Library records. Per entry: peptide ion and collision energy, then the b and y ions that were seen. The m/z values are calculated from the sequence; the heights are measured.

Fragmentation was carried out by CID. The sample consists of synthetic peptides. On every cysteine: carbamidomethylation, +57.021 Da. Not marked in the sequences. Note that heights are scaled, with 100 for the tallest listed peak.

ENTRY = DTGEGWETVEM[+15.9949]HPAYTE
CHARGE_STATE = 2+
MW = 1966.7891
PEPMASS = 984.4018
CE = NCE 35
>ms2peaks
403.1460 (6.00)(b4) 412.1714 (4.00)(y3) 460.1674 (3.00)(b5) 580.2613 (27.00)(y5) 597.2608 (1.00)(y10++) 646.2467 (26.00)(b6)
661.7821 (3.00)(y11++) 717.3203 (23.00)(y6) 743.3012 (7.00)(b13++) 754.8218 (5.00)(y12++) 775.2893 (42.99)(b7) 778.8198 (5.00)(b14++)
783.3325 (9.00)(y13++) 847.8538 (8.00)(y14++) 860.3514 (41.99)(b15++) 864.3557 (37.99)(y7) 876.3370 (75.00)(b8) 910.8752 (45.00)(b16++)
926.8884 (10.00)(y16++) 975.4054 (58.98)(b9) 993.3982 (58.98)(y8) 1092.4667 (47.00)(y9) 1104.4480 (14.00)(b10) 1193.5143 (100.00)(y10)
1251.4834 (11.00)(b11) 1322.5569 (75.00)(y11) 1388.5424 (17.00)(b12) 1485.5951 (2.00)(b13) 1508.6362 (14.00)(y12) 1556.6322 (12.00)(b14)
1565.6577 (27.00)(y13) 1719.6956 (8.00)(b15)
$$$$

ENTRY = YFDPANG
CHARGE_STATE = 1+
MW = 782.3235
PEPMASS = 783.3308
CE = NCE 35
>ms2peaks
358.1721 (100.00)(y4) 426.1660 (5.00)(b3) 473.1991 (37.01)(y5) 523.2188 (4.00)(b4) 594.2559 (37.01)(b5) 620.2675 (2.00)(y6)
708.2988 (72.02)(b6)
$$$$

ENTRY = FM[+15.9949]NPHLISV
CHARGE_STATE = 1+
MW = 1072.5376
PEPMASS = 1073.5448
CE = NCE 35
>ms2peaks
568.3453 (3.00)(y5) 643.2657 (6.00)(b5) 665.3981 (14.00)(y6) 756.3497 (33.01)(b6) 779.4410 (3.00)(y7) 869.4338 (100.00)(b7)
956.4658 (17.00)(b8)
$$$$

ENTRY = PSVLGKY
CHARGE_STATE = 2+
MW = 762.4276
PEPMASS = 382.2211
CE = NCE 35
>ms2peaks
182.0812 (68.99)(y1) 185.0921 (47.00)(b2) 284.1605 (37.01)(b3) 290.1787 (2.00)(y5++) 291.6841 (14.00)(b6++) 310.1761 (8.00)(y2)
333.6947 (2.00)(y6++) 367.1976 (62.99)(y3) 397.2445 (28.00)(b4) 454.2660 (9.00)(b5) 480.2816 (66.99)(y4) 579.3501 (100.00)(y5)
582.3610 (68.02)(b6) 666.3821 (66.99)(y6)
$$$$

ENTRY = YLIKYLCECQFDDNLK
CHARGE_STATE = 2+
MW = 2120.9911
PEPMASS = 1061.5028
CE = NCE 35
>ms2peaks
374.2398 (16.00)(y3) 390.2387 (9.00)(b3) 489.2667 (27.00)(y4) 518.3337 (9.00)(b4) 604.2937 (14.00)(y5) 664.7659 (7.00)(y10++)
681.3970 (33.01)(b5) 686.3254 (1.00)(b10++) 721.3079 (2.00)(y11++) 751.3621 (22.00)(y6) 794.4811 (42.99)(b6) 802.8396 (2.00)(y12++)
817.3731 (2.00)(b12++) 866.8871 (99.02)(y13++) 874.8866 (3.00)(b13++) 879.4207 (10.00)(y7) 923.4291 (77.00)(y14++) 931.9080 (4.00)(b14++)
954.5117 (18.99)(b7) 979.9712 (7.00)(y15++) 988.4501 (31.01)(b15++) 1039.4513 (41.99)(y8) 1083.5543 (18.01)(b8) 1168.4939 (34.01)(y9)
1243.5850 (13.00)(b9) 1328.5245 (100.00)(y10) 1371.6436 (16.00)(b10) 1441.6086 (93.99)(y11) 1518.7119 (15.00)(b11) 1604.6720 (91.99)(y12)
1633.7389 (32.01)(b12) 1732.7670 (14.00)(y13) 1748.7659 (25.00)(b13) 1845.8510 (3.00)(y14) 1862.8088 (5.00)(b14) 1975.8928 (4.00)(b15)
$$$$

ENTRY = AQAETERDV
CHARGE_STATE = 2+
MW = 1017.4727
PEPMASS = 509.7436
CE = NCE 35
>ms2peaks
200.1030 (25.00)(b2) 233.1132 (5.00)(y2) 271.1401 (12.00)(b3) 389.2143 (7.00)(y3) 393.6907 (2.00)(b7++) 400.1827 (11.00)(b4)
410.1958 (3.00)(y7++) 451.2041 (52.98)(b8++) 474.2251 (21.00)(y8++) 501.2303 (66.99)(b5) 518.2569 (6.00)(y4) 619.3046 (26.00)(y5)
630.2729 (3.00)(b6) 748.3472 (31.01)(y6) 786.3741 (7.00)(b7) 819.3843 (100.00)(y7) 901.4010 (6.00)(b8) 947.4429 (2.00)(y8)
$$$$

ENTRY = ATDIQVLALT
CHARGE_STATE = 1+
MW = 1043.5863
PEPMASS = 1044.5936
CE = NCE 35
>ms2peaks
628.3301 (6.00)(b6) 741.4141 (13.00)(b7) 812.4512 (43.99)(b8) 925.5353 (100.00)(b9)
$$$$

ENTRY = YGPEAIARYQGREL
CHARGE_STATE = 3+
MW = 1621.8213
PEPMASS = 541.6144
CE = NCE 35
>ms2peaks
429.7271 (10.00)(b8++) 447.1874 (5.00)(b4) 461.2487 (10.00)(y7++) 474.2671 (5.00)(y4) 496.7672 (40.02)(y8++) 518.2245 (10.00)(b5)
553.3093 (60.01)(y9++) 588.8278 (60.01)(y10++) 653.3491 (20.01)(y11++) 702.3457 (100.00)(b7) 730.3862 (85.04)(y13++) 765.3890 (5.00)(y6)
$$$$

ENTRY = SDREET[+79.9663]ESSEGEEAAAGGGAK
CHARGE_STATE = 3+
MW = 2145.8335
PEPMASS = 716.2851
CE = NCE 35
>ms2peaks
218.1499 (2.33)(y2) 244.6086 (9.31)(b4++) 266.1479 (2.33)(y7++) 275.1714 (9.31)(y3) 301.6665 (4.65)(y8++) 309.1299 (4.65)(b5++)
332.1928 (16.28)(y4) 359.1674 (2.33)(b3) 389.2143 (69.79)(y5) 399.6369 (11.63)(b6++) 430.7090 (6.98)(y10++) 459.2198 (9.31)(y11++)
460.2514 (62.81)(y6) 464.1582 (6.98)(b7++) 488.2100 (6.98)(b4) 507.6742 (6.98)(b8++) 523.7411 (13.96)(y12++) 531.2885 (88.36)(y7)
551.1902 (18.61)(b9++) 567.2571 (13.96)(y13++) 602.3256 (100.00)(y8) 610.7731 (18.61)(y14++) 615.7115 (23.25)(b10++) 617.2526 (20.94)(b5)
644.2223 (100.00)(b11++) 675.2944 (23.25)(y15++) 731.3682 (53.49)(y9) 773.2648 (53.49)(b13++) 798.2665 (9.31)(b6) 808.7834 (58.15)(b14++)
844.3020 (62.81)(b15++) 860.4108 (18.61)(y10) 879.8206 (86.09)(b16++) 894.8440 (4.65)(y18++) 908.3312 (25.58)(b17++) 917.4323 (48.84)(y11)
927.3091 (18.61)(b7) 936.8420 (25.58)(b18++) 965.3527 (13.96)(b19++) 1000.8713 (32.57)(b20++) 1014.3412 (16.28)(b8) 1030.4081 (13.96)(y20++)
1046.4749 (9.31)(y12) 1101.3732 (4.65)(b9) 1133.5070 (4.65)(y13) 1220.5389 (2.33)(y14) 1230.4158 (9.31)(b10)
$$$$

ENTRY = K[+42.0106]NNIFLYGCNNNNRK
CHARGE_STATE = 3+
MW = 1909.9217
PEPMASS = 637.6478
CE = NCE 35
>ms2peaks
209.1321 (4.00)(y3++) 285.1557 (15.00)(b2) 323.1750 (1.00)(y5++) 330.1792 (1.00)(b5++) 386.7213 (2.00)(b6++) 399.1987 (10.00)(b3)
417.2568 (2.00)(y3) 460.2118 (5.00)(y7++) 468.2529 (5.00)(b7++) 488.7225 (11.00)(y8++) 496.7636 (4.00)(b8++) 512.2827 (15.00)(b4)
531.2997 (6.00)(y4) 570.2542 (18.99)(y9++) 626.7962 (52.00)(y10++) 645.3427 (1.00)(y5) 659.3511 (3.00)(b5) 690.8219 (4.00)(b11++)
700.3304 (100.00)(y11++) 747.8433 (3.00)(b12++) 756.8724 (42.99)(y12++) 759.3856 (5.00)(y6) 772.4352 (5.00)(b6) 813.8939 (91.99)(y13++)
870.9153 (40.99)(y14++) 882.9153 (4.00)(b14++) 919.4163 (3.00)(y7) 935.4985 (1.00)(b7) 976.4377 (5.00)(y8) 992.5200 (7.00)(b8)
1139.5011 (2.00)(y9)
$$$$